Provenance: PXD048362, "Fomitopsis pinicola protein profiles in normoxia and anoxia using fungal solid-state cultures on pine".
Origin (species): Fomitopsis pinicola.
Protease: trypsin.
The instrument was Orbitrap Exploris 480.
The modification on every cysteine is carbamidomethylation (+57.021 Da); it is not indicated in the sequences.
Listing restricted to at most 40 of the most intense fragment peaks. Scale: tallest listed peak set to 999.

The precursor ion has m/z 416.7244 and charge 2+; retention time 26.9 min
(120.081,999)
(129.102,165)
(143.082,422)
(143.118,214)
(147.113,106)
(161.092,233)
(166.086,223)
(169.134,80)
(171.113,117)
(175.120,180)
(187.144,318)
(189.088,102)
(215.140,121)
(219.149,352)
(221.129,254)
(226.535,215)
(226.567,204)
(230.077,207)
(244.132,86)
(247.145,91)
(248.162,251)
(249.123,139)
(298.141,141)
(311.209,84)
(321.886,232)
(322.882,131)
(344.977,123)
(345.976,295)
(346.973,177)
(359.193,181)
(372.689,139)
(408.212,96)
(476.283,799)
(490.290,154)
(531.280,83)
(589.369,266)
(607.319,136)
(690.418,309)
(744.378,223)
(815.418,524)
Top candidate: DNILETK
ID confidence: 90%
Modifications: none
Formula: C35H61N9O14
Error: +0.5 ppm
Explained intensity: 13%
Bond coverage: 4 of 6
From protein: Flavin reductase like domain-containing protein (FOMPIDRAFT_38483, S8FTC5)
Protein positions: 139-145
Observed mass: 831.434 Da
Peak identities:
ion	m/z
y2	248.162
b2	230.077
y3-18	359.193
y1-18	129.102
y4	490.290
y1	147.113
prec-17^2	408.212
Likely interfering peptide: AATISLTR (2+), giving b2 143.082, y1 175.120, b3 244.132, y4 476.283, y5 589.369, y6 690.418